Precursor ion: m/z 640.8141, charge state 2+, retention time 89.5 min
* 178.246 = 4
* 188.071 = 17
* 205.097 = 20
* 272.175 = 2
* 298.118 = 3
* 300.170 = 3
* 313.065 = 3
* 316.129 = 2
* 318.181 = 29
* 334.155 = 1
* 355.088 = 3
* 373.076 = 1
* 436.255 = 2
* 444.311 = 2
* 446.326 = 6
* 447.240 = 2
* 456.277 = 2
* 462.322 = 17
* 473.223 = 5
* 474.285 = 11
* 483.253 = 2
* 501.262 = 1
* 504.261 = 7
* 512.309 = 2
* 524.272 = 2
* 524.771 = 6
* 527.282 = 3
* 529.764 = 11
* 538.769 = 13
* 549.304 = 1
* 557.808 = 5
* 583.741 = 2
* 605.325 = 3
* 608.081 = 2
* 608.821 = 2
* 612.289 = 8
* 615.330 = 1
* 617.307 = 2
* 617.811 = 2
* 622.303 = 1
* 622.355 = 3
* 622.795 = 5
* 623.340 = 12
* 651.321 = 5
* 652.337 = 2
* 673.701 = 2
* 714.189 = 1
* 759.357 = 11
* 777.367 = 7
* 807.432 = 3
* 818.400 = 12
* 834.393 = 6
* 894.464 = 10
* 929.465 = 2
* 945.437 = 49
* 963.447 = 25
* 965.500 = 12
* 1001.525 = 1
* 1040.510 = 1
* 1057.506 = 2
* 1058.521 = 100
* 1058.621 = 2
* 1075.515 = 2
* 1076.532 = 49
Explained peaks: 205.10 is y1; 298.12 is b2-H2O; 300.17 is y2-H2O; 316.13 is b2; 318.18 is y2; 334.16 is internal FW; 447.24 is internal FWL; 473.22 is b7-H2O²⁺; 483.25 is y7²⁺; 504.26 is y3; 529.76 is b8-H2O²⁺; 538.77 is b8²⁺; 612.29 is b5-H2O; 759.36 is b6-H2O; 777.37 is b6; 807.43 is y5; 894.46 is y6; 945.44 is b7-H2O; 963.45 is b7; 965.50 is y7; 1058.52 is b8-H2O; 1076.53 is b8
Potential peptides:
- EWASRFWLW, 99%
Modified residues: none
Theoretical neutral mass: 1279.6138 Da
Precursor error: -0.1 ppm
Intensity explained: 70%
Protein match: ER membrane protein complex subunit 1 (EMC1, Q8N766)
Taxon: Homo sapiens
Neutral mass: 1279.614 Da
Residues the ladder does not order: E1-W2, R5-F6

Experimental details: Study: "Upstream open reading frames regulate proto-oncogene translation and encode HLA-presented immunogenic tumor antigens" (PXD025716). The material is from Homo sapiens. Experimental condition: material: CD34-enriched hematopoietic progenitor cells from mobilized blood; clinical group: benign (no hematological malignancy); extract: HLA class I peptides (W6/32 immunoaffinity); method: nano-LC-MS/MS, Orbitrap Fusion Lumos, CID, positive. The peptides were measured without protease digestion. Dissociation method: CID.